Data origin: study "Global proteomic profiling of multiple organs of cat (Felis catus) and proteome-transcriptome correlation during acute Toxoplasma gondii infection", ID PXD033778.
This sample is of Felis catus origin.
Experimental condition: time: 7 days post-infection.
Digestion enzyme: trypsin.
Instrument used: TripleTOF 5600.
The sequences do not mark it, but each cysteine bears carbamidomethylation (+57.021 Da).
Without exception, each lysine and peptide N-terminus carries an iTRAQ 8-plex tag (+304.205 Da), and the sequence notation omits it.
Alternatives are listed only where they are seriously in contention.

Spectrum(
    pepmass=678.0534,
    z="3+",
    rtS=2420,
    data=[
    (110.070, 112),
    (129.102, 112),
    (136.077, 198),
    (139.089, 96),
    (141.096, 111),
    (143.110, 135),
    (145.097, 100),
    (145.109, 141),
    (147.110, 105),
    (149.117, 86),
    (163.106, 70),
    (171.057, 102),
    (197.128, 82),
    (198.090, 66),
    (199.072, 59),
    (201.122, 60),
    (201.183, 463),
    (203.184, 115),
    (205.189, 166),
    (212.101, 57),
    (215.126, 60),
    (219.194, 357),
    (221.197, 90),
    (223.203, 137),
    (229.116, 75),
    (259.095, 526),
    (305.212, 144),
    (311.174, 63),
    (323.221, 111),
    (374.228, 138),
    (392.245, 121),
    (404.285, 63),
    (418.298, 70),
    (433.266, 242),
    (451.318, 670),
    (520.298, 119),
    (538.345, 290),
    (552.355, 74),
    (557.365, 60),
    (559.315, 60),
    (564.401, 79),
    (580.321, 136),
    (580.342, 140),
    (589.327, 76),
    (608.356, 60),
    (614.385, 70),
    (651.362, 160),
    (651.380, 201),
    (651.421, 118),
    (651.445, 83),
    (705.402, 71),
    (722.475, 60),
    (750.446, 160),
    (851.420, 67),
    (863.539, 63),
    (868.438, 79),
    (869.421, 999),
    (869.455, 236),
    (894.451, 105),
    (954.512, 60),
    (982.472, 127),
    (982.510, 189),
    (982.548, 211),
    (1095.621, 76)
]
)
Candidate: SQSFDILQSAISK (0.99)
Modifications: only the fixed ones | Precursor mass error: -3.8 ppm | Intensity explained: 30% | Cleavages seen: 8 of 12 | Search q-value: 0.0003 | Precursor neutral mass: 2031.138 Da
Matched peaks: 305.21 is intact tag, 392.25 is b1, 451.32 is y1, 520.30 is b2, 538.35 is y2, 589.33 is b3-H2O, 651.45 is y3, 722.48 is y4, 851.42 is b5-H2O, 869.42 is b5, 954.51 is a6, 982.51 is b6